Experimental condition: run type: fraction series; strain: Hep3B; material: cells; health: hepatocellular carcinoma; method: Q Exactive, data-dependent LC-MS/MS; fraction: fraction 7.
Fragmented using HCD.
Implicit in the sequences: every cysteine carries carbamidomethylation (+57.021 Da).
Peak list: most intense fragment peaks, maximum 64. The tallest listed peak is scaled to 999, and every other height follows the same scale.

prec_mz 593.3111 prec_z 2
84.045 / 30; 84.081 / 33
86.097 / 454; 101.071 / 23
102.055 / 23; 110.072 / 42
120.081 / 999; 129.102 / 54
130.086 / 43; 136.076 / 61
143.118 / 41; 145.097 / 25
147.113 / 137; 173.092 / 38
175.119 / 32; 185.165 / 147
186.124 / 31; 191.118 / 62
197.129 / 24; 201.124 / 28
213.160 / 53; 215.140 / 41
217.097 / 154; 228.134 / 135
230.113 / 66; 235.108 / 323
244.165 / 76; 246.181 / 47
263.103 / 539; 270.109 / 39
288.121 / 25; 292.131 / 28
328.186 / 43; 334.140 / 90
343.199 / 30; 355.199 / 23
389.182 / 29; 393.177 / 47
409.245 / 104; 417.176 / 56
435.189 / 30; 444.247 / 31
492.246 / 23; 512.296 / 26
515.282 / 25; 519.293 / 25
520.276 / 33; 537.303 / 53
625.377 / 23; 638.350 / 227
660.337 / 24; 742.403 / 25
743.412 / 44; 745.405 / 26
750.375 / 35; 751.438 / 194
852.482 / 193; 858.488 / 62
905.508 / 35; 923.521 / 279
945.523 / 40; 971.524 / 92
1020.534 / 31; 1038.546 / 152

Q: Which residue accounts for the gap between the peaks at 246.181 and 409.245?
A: The peaks are 163.064 apart, matching tyrosine (Y) with residue mass 163.063.

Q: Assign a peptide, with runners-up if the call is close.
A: FDATLTQYVK, near certain, 99%

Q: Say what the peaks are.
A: y1 (147.11); y2 (246.18); y3 (409.25); y4 (537.30); y5 (638.35); y6 (751.44); y7 (852.48); y8 (923.52); y9 (1038.55); b2 (263.10); b3 (334.14); b4 (435.19); y1-H2O (129.10); y1-NH3 (130.09); y4-H2O (519.29); y4-NH3 (520.28); y8-H2O (905.51); y9-H2O (1020.53); b4-H2O (417.18); a2 (235.11); internal AT-CO (145.10); internal AT (173.09); internal TL-H2O (197.13); internal TL (215.14); internal TQ (230.11); internal DAT-H2O (270.11); internal DAT (288.12); internal QY (292.13); internal LTQ (343.20); internal TQY (393.18); internal TLTQ (444.25); internal TQYV (492.25); imm(Q-NH3) (84.05); imm(K-NH3) (84.08); imm(L/I) (86.10); imm(Q) (101.07); imm(F) (120.08); imm(Y) (136.08)